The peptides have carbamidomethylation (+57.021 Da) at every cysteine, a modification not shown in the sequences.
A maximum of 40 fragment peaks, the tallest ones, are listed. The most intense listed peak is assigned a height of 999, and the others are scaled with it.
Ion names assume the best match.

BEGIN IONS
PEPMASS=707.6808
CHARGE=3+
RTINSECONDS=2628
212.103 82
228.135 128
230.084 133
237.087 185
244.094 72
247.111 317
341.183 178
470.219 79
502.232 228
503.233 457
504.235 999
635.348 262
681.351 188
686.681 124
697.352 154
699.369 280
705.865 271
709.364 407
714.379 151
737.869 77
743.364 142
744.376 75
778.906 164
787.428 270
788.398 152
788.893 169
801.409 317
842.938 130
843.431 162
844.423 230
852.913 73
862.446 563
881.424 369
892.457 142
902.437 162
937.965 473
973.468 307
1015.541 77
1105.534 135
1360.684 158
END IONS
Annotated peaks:
* 862.446 = y8
* 1360.684 = y13
* 737.869 = y14++ +N
* 788.398 = y15++ +T
* 852.913 = y16++ +E
* 881.424 = y17++ +G
* 937.965 = y18++ +L
* 247.111 = b2 +VM[Oxidation]
* 892.457 = b17++
* 844.423 = y8-H2O
* 697.352 = b7-CH4SO
* 788.893 = y15++ isotope
Proposed sequence: VM[Oxidation]LGETNPADSKPGTIRGDF (90%)
Formula: C90H145N25O32S
Calculated mass: 2120.0208 Da
Precursor mass error: -0.1 ppm
Neutral mass: 2120.021 Da
Termini: one end was not made by the enzyme
Order not fixed by the main ion series: V1-M2, P8-K12, P13-R17, G18-F20

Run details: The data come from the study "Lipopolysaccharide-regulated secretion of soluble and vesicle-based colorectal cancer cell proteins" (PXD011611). The sample was obtained from Homo sapiens. Digestion protease: trypsin. Mass spectrometer: Q Exactive. Fragmentation method: HCD.